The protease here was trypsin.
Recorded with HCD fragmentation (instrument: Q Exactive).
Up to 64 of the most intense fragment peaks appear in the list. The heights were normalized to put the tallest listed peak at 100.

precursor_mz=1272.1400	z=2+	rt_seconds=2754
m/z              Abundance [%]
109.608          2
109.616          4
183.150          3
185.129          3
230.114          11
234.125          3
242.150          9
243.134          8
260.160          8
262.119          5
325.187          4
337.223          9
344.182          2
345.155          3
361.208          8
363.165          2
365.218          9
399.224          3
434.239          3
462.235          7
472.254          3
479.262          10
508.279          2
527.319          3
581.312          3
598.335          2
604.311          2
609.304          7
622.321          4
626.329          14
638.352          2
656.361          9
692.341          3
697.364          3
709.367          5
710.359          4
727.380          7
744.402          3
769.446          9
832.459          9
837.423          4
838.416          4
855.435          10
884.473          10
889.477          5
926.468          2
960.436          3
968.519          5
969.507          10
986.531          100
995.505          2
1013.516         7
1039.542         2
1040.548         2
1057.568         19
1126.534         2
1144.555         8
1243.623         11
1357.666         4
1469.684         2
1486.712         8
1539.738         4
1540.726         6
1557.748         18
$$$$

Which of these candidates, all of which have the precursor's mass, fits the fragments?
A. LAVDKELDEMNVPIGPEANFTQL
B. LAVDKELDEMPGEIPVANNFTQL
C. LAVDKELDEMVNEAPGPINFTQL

C (LAVDKELDEMVNEAPGPINFTQL). b and y ions matched in the spectrum: 13 for A, 13 for B and 20 for C.

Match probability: 0.99
Labelled peaks: 185.129 (b2), 230.114 (internal TQ), 234.125 (internal NF-CO), 242.150 (y2-H2O), 243.134 (y2-NH3), 260.160 (y2), 262.119 (internal NF), 325.187 (internal PIN), 344.182 (y3-NH3), 345.155 (internal NFT-H2O), 361.208 (y3), 363.165 (internal NFT), 365.218 (internal PGPI), 399.224 (b4), 472.254 (internal PINF), 479.262 (internal PGPIN), 508.279 (y4), 527.319 (b5), 604.311 (y5-H2O), 622.321 (y5), 626.329 (internal PGPINF), 638.352 (b6-H2O), 656.361 (b6), 769.446 (b7), 832.459 (y7), 884.473 (b8), 889.477 (y8), 968.519 (y9-H2O), 969.507 (y9-NH3), 986.531 (y9), 995.505 (b9-H2O), 1013.516 (b9), 1040.548 (y10-NH3), 1057.568 (y10), 1144.555 (b10), 1243.623 (b11), 1357.666 (b12), 1469.684 (b13-NH3), 1486.712 (b13), 1539.738 (b14-H2O), 1540.726 (b14-NH3), 1557.748 (b14)